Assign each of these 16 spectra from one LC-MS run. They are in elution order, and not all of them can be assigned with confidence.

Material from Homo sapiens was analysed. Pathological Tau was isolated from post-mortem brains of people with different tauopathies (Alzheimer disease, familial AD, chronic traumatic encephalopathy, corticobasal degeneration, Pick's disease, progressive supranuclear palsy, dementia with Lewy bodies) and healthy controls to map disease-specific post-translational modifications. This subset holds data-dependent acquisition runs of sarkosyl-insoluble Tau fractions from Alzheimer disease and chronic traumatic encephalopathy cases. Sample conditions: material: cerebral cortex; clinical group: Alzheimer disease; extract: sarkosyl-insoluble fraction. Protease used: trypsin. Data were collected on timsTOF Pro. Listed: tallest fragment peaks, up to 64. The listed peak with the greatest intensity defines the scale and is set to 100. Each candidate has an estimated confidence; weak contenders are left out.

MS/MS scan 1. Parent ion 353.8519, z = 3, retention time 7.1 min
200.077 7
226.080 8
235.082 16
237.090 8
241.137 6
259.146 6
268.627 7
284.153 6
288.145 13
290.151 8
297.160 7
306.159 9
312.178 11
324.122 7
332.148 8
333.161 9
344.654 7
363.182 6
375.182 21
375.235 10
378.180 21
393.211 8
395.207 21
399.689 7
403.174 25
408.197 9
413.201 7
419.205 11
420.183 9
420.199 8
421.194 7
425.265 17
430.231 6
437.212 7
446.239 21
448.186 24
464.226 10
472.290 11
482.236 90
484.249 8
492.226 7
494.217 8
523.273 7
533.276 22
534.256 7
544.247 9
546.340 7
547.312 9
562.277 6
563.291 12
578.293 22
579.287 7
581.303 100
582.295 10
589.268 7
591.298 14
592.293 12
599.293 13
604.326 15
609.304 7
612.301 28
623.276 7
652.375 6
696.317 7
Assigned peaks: b2-17 at 226.080; y4^2 at 288.145; y2 at 290.151; y3 at 446.239; b4 at 484.249
Best hit: NQLQERDR via the M+1 peak
Assignment confidence: speculative
Other possibilities: NLNHVSYGR (speculative)
More than one sequence is compatible with the scan.

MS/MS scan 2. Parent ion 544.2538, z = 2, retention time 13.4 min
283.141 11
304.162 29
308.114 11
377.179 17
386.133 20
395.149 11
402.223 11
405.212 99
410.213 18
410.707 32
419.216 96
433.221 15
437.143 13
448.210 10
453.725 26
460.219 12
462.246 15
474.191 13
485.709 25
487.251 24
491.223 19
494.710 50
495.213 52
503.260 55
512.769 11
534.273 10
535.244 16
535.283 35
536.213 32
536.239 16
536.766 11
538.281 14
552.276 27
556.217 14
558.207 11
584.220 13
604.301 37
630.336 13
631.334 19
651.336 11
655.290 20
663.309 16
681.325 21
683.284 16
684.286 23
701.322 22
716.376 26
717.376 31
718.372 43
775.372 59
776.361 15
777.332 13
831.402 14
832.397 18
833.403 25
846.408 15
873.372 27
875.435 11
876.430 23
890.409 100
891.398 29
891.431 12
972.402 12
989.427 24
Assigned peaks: y2 at 304.162; y3 at 405.212; y6-18^2 at 410.213; y6-17^2 at 410.707; y6^2 at 419.216; int REF at 433.221; int C(+47.98)RE at 437.143; y7-18^2 at 485.709; y7^2 at 494.710; y7^2 M+1 at 495.213; y4-18 at 534.273; precursor-18^2 at 535.244; b4 at 536.213; y4 at 552.276; a5 at 655.290; y5-18 at 663.309; y5 at 681.325; b5 at 683.284
Best hit: VC(+47.98)REFTER
Assignment confidence: good

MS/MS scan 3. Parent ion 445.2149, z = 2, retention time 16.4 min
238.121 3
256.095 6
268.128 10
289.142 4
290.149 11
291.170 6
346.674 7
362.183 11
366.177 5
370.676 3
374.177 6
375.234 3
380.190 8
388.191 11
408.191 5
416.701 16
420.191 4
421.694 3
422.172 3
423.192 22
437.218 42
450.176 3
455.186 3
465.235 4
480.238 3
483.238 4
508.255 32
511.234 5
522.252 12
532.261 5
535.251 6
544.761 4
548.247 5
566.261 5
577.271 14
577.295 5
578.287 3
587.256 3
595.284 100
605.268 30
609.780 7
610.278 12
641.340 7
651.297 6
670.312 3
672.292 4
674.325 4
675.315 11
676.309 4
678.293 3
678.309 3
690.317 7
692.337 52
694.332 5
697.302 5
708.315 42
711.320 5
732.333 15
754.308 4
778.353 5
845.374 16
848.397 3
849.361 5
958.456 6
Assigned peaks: none
Best hit: unknown

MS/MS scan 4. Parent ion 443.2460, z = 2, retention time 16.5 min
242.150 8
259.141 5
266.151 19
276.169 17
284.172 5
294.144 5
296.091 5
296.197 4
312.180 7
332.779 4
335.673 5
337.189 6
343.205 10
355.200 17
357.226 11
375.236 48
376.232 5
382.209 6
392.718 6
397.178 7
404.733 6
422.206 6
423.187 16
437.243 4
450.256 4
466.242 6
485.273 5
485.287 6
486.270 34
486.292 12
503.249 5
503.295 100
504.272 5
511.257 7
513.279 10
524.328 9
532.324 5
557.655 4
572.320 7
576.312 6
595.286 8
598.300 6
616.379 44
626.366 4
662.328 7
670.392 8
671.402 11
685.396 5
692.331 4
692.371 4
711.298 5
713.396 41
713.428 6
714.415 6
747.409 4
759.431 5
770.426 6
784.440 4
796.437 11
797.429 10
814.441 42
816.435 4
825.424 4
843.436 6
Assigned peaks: int LQ at 242.150; y2-17 at 259.141; y2 at 276.169; y6^2 at 343.205; y3-18 at 357.226; y3 at 375.236; y4-18 at 485.287; y4-17 at 486.270; y4 at 503.295; b5 at 511.257; y5 at 616.379; y6 at 685.396; y7-18 at 796.437; y7-17 at 797.429; y7 at 814.441
Best hit: AES(-18.01)LQVTR
Assignment confidence: fair
Other possibilities: AE(-18.01)SLQVTR (speculative)
Positional isomers that this scan does not fully resolve.

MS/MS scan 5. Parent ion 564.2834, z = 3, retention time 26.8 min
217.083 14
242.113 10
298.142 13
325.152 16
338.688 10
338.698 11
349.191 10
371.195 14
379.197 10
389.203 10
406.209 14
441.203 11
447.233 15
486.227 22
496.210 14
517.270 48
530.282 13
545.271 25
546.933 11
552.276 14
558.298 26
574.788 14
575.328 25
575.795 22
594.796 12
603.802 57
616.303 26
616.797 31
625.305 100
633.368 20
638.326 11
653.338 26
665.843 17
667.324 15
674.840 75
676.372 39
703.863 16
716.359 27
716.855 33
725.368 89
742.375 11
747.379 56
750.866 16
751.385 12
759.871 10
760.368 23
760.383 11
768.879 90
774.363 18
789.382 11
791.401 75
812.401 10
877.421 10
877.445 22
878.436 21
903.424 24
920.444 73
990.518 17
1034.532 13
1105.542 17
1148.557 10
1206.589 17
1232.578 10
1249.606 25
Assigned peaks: int TD at 217.083; b3 at 242.113; b4-18 at 325.152; y5^2 at 338.688; int STVT at 389.203; y3 at 447.233; y8^2 at 517.270; y14^3 at 545.271; y4-17 at 558.298; y9^2 at 574.788; y4 at 575.328; y10-18^2 at 616.303; y10-17^2 at 616.797; y10^2 at 625.305; y11-18^2 at 665.843; y11^2 at 674.840; y5 at 676.372; y12-18^2 at 716.359; y12-17^2 at 716.855; y12^2 at 725.368; y13-18^2 at 759.871; y13-17^2 at 760.368; y13^2 at 768.879; y6 at 791.401; y7-17 at 903.424; y7 at 920.444; y9 at 1148.557; y10-17 at 1232.578; y10 at 1249.606
Best hit: GPSTVTDLEDTKR(+0.98)DR
Assignment confidence: tentative
Other possibilities: GPSTVTDLEDTKRDR(+0.98) (speculative)
Positional isomers that this scan does not fully resolve.

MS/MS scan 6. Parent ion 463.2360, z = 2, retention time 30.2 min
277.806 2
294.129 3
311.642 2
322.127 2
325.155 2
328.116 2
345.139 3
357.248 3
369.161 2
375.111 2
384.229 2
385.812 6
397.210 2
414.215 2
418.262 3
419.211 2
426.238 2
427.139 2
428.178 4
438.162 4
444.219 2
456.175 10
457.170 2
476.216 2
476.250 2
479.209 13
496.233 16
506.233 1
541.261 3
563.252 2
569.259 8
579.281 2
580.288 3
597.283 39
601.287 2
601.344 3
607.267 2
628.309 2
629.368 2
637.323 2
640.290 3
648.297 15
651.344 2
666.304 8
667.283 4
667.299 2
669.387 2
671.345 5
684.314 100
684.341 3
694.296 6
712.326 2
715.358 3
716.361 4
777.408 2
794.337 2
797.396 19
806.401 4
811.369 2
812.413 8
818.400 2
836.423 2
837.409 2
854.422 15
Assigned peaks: int LSTC(+71.04) at 476.216; y3-17 at 479.209; y3 at 496.233; y4 at 597.283; y5-18 at 666.304; y5-17 at 667.283; y5 at 684.314; y6 at 797.396; y7 at 854.422
Best hit: AGLSTC(+71.04)FR
Assignment confidence: firm

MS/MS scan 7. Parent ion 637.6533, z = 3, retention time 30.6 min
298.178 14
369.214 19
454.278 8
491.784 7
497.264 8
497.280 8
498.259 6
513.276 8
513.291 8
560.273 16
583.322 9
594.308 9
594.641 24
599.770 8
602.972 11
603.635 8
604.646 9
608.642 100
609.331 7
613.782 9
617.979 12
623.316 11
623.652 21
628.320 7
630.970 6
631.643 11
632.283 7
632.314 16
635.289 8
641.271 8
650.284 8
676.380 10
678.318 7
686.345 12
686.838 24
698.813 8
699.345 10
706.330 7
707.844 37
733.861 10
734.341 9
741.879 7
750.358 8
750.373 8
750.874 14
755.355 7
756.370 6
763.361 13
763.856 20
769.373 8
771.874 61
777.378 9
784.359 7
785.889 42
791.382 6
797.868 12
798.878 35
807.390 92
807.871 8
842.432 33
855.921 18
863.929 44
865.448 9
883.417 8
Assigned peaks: b3 at 298.178; b4 at 369.214; y4 at 454.278; b5 at 497.264; y8^2 at 513.276; y5 at 583.322; y15^3 at 608.642; b6 at 628.320; precursor-18^3 at 631.643; y11^2 at 707.844; y12-17^2 at 763.361; y12-17^2 M+1 at 763.856; y12^2 at 771.874; b13^2 at 797.868; y13-17^2 at 798.878; y13^2 at 807.390; y14^2 at 863.929
Best hit: SPLAQMEEERR(+0.98)EHVAK
Assignment confidence: tentative
Other possibilities: SPLAQMEEER(+0.98)REHVAK (speculative)
Positional isomers that this scan does not fully resolve.

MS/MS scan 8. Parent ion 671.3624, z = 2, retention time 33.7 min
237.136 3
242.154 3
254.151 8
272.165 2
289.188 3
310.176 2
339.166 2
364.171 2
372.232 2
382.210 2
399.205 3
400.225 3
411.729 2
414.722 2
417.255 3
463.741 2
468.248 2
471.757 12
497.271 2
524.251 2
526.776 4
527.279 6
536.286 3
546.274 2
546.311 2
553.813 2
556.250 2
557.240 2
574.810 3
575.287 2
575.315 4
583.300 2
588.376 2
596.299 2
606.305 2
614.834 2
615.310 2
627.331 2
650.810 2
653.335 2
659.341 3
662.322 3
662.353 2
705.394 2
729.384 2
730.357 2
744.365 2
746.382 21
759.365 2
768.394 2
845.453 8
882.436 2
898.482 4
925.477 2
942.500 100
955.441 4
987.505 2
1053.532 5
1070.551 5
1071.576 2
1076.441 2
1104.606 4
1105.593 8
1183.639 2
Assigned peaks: b3-18 at 254.151; b3 at 272.165; b4-18 at 382.210; b4 at 400.225; y7-17^2 at 414.722; y8^2 at 471.757; b5 at 497.271; y9-18^2 at 526.776; y9-17^2 at 527.279; y11-17^2 at 627.331; y5 at 659.341; precursor-18^2 at 662.353; y6 at 746.382; y7 at 845.453; b9 at 925.477; y8 at 942.500; y9-17 at 1053.532; y9 at 1070.551; y10 at 1183.639
Best hit: ASLQPVSNQIER
Assignment confidence: firm

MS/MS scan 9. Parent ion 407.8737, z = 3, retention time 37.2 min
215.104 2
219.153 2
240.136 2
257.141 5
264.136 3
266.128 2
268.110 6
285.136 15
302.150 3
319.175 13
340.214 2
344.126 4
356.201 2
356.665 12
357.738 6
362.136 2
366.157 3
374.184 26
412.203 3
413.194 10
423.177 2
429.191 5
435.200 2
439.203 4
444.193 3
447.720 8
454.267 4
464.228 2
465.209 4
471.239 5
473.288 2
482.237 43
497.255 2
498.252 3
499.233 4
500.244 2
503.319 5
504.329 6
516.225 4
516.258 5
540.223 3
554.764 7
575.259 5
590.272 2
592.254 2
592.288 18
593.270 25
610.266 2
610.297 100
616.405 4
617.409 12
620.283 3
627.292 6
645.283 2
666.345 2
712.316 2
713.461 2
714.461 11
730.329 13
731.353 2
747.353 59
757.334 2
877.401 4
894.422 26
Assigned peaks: int DV at 215.104; int FH-28 at 257.141; int HQ at 266.128; int FH at 285.136; y3-17 at 302.150; y3 at 319.175; y6^2 at 374.184; int FHQ at 413.194; int HQY at 429.191; y7-17^2 at 439.203; y7^2 at 447.720; y4-18 at 464.228; y4-17 at 465.209; y4 at 482.237; y8^2 at 497.255; int DVFH at 499.233; int HQYS at 516.225; y9^2 at 554.764; y5-18 at 592.288; y5-17 at 593.270; y5 at 610.297; y6-17 at 730.329; y6 at 747.353; y7-17 at 877.401; y7 at 894.422
Best hit: IDVFHQYSGR
Assignment confidence: firm

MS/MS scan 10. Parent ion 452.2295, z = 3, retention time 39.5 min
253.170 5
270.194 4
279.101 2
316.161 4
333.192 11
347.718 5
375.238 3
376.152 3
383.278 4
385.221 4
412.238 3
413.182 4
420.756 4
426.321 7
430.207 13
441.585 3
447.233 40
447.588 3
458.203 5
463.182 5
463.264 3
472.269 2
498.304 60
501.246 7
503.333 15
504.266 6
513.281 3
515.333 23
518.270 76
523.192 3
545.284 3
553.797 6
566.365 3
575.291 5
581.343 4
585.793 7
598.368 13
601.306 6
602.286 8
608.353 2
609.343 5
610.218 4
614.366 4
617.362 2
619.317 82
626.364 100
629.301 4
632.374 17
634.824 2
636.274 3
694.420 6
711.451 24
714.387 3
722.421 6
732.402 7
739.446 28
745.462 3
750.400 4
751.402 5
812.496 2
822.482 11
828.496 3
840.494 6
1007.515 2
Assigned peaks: b4 at 463.182; y4 at 503.333; y8^2 at 504.266; y9-64^2 at 553.797; y9^2 at 585.793; b5 at 610.218; y5-18 at 614.366; y5 at 632.374; y6 at 745.462; y7-64 at 828.496; y8 at 1007.515
Best hit: SPYDM(+15.99)LESIRK
Assignment confidence: good

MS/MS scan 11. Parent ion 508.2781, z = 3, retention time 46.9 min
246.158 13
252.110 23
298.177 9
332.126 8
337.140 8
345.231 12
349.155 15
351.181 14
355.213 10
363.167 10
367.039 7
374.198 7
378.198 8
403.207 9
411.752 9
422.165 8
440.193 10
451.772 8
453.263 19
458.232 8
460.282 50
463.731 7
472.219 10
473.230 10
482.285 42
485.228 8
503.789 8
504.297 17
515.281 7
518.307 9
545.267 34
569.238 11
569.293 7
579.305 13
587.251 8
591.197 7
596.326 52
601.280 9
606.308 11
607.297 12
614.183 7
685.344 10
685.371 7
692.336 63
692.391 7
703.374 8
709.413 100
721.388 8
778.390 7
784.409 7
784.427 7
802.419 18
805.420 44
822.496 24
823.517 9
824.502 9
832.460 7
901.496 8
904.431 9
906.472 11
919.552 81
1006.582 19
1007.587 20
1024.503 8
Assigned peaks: y2 at 246.158; int NH at 252.110; int SPI at 298.177; y3 at 345.231; int NFS at 349.155; int NHV at 351.181; y6^2 at 355.213; int TNF at 363.167; y7^2 at 411.752; y8-17^2 at 451.772; y8^2 at 460.282; y4 at 482.285; y9^2 at 503.789; y5-17 at 579.305; b6-17 at 587.251; y5 at 596.326; y6-17 at 692.391; y6 at 709.413; y7 at 822.496; y8 at 919.552; y9 at 1006.582; y9 M+1 at 1007.587; b10-17 at 1024.503
Best hit: GPTNFSPIINHVAR
Assignment confidence: firm

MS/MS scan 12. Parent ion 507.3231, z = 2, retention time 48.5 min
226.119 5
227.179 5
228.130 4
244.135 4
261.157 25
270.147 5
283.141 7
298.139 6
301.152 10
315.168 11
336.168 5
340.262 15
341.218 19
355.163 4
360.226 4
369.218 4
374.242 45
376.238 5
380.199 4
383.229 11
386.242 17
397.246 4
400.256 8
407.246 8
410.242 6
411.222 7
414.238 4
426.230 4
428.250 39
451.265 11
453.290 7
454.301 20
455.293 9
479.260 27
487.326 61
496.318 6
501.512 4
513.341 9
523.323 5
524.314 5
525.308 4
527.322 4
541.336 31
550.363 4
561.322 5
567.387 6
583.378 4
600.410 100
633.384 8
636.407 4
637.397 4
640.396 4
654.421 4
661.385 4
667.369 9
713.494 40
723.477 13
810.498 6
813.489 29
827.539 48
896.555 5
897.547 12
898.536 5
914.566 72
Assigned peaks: int IL at 227.179; y2 at 261.157; b3-18 at 283.141; b3 at 301.152; int SNI at 315.168; int ILL at 340.262; int NIL at 341.218; y3 at 374.242; a4 at 386.242; b4 at 414.238; int SNIL at 428.250; int NILL at 454.301; y4 at 487.326; b5 at 527.322; y5-17 at 583.378; y5 at 600.410; y6 at 713.494; y7 at 827.539; y8-18 at 896.555; y8-17 at 897.547; y8 at 914.566
Best hit: VSNILLINK
Assignment confidence: firm

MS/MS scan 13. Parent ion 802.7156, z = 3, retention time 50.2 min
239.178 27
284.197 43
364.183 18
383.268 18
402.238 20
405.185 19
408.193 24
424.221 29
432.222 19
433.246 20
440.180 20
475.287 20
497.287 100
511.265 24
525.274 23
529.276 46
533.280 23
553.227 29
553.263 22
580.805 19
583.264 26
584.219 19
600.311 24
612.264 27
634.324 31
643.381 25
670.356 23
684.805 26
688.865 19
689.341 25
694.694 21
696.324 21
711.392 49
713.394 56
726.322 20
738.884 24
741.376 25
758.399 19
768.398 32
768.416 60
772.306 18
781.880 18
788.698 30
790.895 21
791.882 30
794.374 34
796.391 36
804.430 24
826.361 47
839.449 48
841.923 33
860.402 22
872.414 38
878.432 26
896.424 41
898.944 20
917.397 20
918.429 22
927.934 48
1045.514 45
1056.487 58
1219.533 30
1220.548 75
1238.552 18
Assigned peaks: none
Best hit: no peptide assigned

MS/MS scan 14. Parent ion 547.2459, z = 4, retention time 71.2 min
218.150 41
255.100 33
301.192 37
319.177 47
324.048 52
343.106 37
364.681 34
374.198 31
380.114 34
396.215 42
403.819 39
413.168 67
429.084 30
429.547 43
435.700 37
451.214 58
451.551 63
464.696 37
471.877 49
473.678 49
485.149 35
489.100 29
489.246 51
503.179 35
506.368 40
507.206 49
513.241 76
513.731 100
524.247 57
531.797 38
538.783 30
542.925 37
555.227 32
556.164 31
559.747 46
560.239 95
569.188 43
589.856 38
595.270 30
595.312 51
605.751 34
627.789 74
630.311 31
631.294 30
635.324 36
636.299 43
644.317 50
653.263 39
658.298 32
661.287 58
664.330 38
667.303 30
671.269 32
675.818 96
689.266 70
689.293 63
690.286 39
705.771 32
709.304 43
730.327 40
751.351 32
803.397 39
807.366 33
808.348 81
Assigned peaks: y2 at 218.150; y9^2 at 513.241; y14^3 at 542.925; b5 at 560.239; a6 at 661.287; y12-17^2 at 667.303; b6-18 at 671.269; y12^2 at 675.818; b6 at 689.266; y6 at 730.327; y7-64 at 803.397
Best hit: FPAEDEFPDLSAHNNHM(+15.99)AK
Assignment confidence: speculative

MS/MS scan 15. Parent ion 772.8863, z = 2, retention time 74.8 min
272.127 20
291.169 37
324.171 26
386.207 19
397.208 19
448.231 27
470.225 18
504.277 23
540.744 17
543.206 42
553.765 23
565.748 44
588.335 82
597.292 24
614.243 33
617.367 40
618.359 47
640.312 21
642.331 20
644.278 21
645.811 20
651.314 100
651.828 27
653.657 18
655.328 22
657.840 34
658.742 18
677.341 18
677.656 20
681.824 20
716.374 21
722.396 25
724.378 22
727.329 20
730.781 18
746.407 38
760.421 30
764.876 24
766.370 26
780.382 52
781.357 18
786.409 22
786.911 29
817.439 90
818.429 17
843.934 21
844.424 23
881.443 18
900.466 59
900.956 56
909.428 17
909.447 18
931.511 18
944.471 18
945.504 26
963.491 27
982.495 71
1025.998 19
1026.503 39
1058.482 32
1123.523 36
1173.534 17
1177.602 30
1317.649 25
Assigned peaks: b5 at 588.335; y5 at 614.243; y6 at 727.329; b7 at 818.429; b8 at 931.511; y9 at 1058.482
Best hit: YILPTETIYVGEM(+15.99)
Assignment confidence: speculative

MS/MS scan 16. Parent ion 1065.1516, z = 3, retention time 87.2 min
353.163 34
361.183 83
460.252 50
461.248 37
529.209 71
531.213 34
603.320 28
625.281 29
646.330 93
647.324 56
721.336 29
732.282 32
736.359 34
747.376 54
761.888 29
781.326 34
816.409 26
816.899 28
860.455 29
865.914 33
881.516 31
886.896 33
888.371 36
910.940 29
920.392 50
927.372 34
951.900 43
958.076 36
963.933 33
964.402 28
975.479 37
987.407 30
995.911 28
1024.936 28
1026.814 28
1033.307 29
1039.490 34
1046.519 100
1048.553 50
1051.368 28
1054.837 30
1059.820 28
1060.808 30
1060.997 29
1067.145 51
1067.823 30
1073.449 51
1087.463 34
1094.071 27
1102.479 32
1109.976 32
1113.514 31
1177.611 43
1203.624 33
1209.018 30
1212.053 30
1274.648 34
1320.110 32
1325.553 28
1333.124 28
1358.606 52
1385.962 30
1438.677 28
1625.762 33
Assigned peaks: y3 at 361.183; y4 at 460.252; b5 at 529.209; y5 at 646.330; y6 at 747.376; y15^2 at 816.899; y7 at 860.455; y8 at 975.479; y9 at 1046.519; y20^2 at 1060.997; b10 at 1073.449; y25^2 at 1333.124
Best hit: DPC(+71.04)AAPNEGFC(+71.04)SAGVQ(+0.98)TEAGVADLTWVGER
Assignment confidence: speculative
Other possibilities: DPC(+71.04)AAPNEGFC(+71.04)SAGVQTEAGVADLTWVGER via the M+1 peak (speculative); DPC(+71.04)AAPN(+0.98)EGFC(+71.04)SAGVQTEAGVADLTWVGER (speculative)